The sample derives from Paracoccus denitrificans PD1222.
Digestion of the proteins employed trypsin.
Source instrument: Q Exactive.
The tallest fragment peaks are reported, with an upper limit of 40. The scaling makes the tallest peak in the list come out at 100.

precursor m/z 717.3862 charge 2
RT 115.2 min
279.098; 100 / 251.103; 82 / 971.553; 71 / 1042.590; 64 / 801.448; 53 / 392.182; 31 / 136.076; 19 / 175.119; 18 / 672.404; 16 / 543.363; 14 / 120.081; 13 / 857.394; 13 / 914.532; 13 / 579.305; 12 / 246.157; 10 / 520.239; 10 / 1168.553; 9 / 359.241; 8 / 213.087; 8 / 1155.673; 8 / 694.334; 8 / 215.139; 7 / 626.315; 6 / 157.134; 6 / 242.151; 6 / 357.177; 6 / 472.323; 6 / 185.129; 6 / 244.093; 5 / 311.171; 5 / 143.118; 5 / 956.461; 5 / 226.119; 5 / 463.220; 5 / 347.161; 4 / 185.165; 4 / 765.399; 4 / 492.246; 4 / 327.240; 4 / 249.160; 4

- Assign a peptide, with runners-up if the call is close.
  DYLAGIEEALIAR
How sure: almost certain

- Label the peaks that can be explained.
  y1 = 175.12, y2 = 246.16, y3 = 359.24, y4 = 472.32, y5 = 543.36, y6 = 672.40, y7 = 801.45, y8 = 914.53, y9 = 971.55, y10 = 1042.59, y11 = 1155.67, b2 = 279.10, b3 = 392.18, b4 = 463.22, b5 = 520.24, a2 = 251.10, a5 = 492.25, int(LA-CO) = 157.13, int(LA) = 185.13, int(LAG) = 242.15, Y immonium = 136.08

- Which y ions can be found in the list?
  y1, y2, y3, y4, y5, y6, y7, y8, y9, y10 and y11.

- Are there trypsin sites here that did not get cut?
  None present.

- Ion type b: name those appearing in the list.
  b2, b3, b4 and b5.

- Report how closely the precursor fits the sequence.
  Referenced to the computed m/z of 717.3854, the error is +1.2 ppm.